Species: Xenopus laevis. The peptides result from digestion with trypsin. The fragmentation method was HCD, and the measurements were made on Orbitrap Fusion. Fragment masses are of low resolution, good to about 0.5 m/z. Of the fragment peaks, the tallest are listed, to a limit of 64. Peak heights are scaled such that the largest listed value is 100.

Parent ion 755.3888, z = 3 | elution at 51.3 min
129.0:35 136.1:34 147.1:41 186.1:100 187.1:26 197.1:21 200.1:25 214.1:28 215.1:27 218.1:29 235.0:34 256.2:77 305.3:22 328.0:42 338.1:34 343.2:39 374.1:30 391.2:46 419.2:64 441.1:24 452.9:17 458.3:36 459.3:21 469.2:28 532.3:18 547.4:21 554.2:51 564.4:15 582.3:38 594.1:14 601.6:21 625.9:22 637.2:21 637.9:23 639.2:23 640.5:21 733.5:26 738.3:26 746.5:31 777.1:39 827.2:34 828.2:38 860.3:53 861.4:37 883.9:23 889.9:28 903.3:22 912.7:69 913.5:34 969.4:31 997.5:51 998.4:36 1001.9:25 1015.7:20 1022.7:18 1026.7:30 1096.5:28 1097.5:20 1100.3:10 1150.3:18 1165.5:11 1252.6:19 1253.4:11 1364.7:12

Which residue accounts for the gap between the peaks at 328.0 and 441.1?
The difference is 113.1, which corresponds to leucine or isoleucine (L/I), residue mass 113.1.

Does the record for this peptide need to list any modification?
No.

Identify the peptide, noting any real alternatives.
NVNLGLTGNEGVVHPSLEESAK - firm, 99%

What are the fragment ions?
y1-18 at 129.0, y1 at 147.1, a2 at 186.1, b2-17 at 197.1, y2-18 at 200.1, b2 at 214.1, y2 at 218.1, y3 at 305.3, b3 at 328.0, b4 at 441.1, y15^2 at 777.1, y16^2 at 827.2, y8 at 860.3, y8 13C at 861.4, y17^2 at 883.9, y18^2 at 912.7, y19^2 at 969.4, y9 at 997.5, y9 13C at 998.4, y10 at 1096.5, y10 13C at 1097.5, y12 at 1252.6, y12 13C at 1253.4

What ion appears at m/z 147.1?
Peak m/z 147.1 -> y1: the last residue (K), charge 1+.

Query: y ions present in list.
y1, y2, y3, y8, y9, y10, y12, y15, y16, y17, y18 and y19.

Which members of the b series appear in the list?
b2, b3 and b4.

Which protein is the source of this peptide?
Complex I assembly factor ACAD9, mitochondrial (acad9.S, Q6DDF2), residues 479 to 500.